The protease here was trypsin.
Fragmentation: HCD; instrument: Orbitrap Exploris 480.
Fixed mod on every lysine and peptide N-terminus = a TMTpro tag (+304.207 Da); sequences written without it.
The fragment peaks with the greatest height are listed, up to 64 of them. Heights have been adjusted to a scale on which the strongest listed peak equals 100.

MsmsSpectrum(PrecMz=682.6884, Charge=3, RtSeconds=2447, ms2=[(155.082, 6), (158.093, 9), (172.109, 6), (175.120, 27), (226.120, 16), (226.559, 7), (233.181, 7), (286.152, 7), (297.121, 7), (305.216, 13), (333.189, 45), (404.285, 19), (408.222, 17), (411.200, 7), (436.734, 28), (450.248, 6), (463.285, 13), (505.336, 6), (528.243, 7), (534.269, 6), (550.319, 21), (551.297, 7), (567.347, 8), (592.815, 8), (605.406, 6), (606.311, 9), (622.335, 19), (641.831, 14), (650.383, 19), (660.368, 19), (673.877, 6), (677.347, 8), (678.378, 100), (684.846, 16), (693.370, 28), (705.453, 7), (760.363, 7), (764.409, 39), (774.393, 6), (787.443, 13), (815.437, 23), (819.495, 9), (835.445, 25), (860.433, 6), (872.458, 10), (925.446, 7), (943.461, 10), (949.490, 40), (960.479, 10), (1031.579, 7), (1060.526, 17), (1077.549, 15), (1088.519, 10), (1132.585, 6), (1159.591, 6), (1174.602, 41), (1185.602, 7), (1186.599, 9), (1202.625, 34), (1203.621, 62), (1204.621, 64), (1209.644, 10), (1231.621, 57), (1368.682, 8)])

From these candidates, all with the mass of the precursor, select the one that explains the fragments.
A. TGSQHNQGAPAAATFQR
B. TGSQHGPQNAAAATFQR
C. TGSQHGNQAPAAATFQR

TGSQHGPQNAAAATFQR, candidate B. Matched b and y ions by option: 17 for A, 23 for B and 20 for C.

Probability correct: 99%
Annotated peaks: int GP 155.08; y1-NH3 158.09; y1 175.12; int PQ 226.12; y2-NH3 286.15; cleaved tag 305.22; b5 2+ 408.22; int PQNA 411.20; b6 2+ 436.73; y3 450.25; b2 463.29; y4-NH3 534.27; b3 550.32; y4 551.30; b9 2+ 606.31; y5 622.34; b10 2+ 641.83; a4 650.38; b4-H2O 660.37; b11 2+ 677.35; b4 678.38; y13 2+ 684.85; y6 693.37; y7 764.41; a5 787.44; b5 815.44; y8 835.45; b6 872.46; y9 949.49; y10-NH3 1060.53; y10 1077.55; y11 1174.60; y12 1231.62; y13 1368.68
Likely co-fragmented peptide: VTVTNPDTGR, charge 2, m/z 682.38; its peaks: y3 333.19; b2 505.34; b4 705.45; y7 760.36; b5 819.50; y9 960.48; b7 1031.58